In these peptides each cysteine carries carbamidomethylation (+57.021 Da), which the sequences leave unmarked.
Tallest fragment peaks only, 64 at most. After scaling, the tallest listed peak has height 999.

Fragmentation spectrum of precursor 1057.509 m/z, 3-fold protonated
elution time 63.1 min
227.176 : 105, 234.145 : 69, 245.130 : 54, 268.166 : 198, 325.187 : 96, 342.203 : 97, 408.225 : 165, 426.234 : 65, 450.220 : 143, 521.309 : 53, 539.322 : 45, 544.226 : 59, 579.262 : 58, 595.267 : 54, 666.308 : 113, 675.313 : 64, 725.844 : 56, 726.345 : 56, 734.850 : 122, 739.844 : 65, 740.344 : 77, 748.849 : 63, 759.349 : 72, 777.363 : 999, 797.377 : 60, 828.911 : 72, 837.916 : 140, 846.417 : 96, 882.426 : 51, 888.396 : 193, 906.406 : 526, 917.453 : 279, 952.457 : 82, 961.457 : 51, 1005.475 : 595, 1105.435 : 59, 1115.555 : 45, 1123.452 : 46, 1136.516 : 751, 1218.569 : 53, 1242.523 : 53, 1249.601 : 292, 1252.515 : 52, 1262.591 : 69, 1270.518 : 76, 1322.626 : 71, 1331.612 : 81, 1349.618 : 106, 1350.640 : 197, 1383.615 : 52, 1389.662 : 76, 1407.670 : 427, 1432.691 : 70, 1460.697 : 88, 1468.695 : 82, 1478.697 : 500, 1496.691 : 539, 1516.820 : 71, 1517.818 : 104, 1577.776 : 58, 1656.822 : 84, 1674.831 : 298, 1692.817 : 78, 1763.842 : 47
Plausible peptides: {"LIDYGFHAPTM(+15.99)SFPVAGTLMVEPTESESK": "99%"}
Modifications: oxidation on M11
Formula: C142H216N32O46S2
Calculated mass: 3169.4988 Da
Bond coverage: 20 of 28
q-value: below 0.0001
Precursor neutral mass: 3169.505 Da
Residues the ladder does not order: Y4-H7, P9-T10, P23-T24, S26-E27, S28-K29
Explained peaks:
227.176 : 105 b2, 234.145 : 69 y2, 245.130 : 54 int FP, 268.166 : 198 int PVA, 325.187 : 96 int PVAG, 342.203 : 97 b3, 408.225 : 165 n/a, 426.234 : 65 int PVAGT, 450.220 : 143 y4, 521.309 : 53 n/a, 539.322 : 45 int PVAGTL, 544.226 : 59 int PTESE, 579.262 : 58 y5, 595.267 : 54 n/a, 666.308 : 113 b12-H2O^2, 675.313 : 64 b12^2, 725.844 : 56 n/a, 726.345 : 56 n/a, 734.850 : 122 n/a, 739.844 : 65 n/a, 740.344 : 77 n/a, 748.849 : 63 b13^2, 759.349 : 72 y7-H2O, 777.363 : 999 y7, 797.377 : 60 b14^2, 828.911 : 72 y16-H2O^2, 837.916 : 140 y16^2, 846.417 : 96 b7, 882.426 : 51 b16^2, 888.396 : 193 y8-H2O, 906.406 : 526 y8, 917.453 : 279 b8, 952.457 : 82 b18-H2O^2, 961.457 : 51 b18^2, 1005.475 : 595 y9, 1105.435 : 59 n/a, 1115.555 : 45 b10, 1123.452 : 46 n/a, 1136.516 : 751 y10, 1218.569 : 53 n/a, 1242.523 : 53 n/a, 1249.601 : 292 y11, 1252.515 : 52 n/a, 1262.591 : 69 b11, 1270.518 : 76 n/a, 1322.626 : 71 n/a, 1331.612 : 81 b12-H2O, 1349.618 : 106 b12, 1350.640 : 197 y12, 1383.615 : 52 n/a, 1389.662 : 76 y13-H2O, 1407.670 : 427 y13, 1432.691 : 70 b13-CH4SO, 1460.697 : 88 y14-H2O, 1468.695 : 82 a13, 1478.697 : 500 y14, 1496.691 : 539 b13, 1516.820 : 71 n/a, 1517.818 : 104 n/a, 1577.776 : 58 y15, 1656.822 : 84 y16-H2O, 1674.831 : 298 y16, 1692.817 : 78 b15, 1763.842 : 47 b16

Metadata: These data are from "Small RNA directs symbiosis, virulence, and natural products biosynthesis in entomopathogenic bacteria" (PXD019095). Organism: Photorhabdus laumondii. The digestion used trypsin. The experiment used Q Exactive as its mass spectrometer.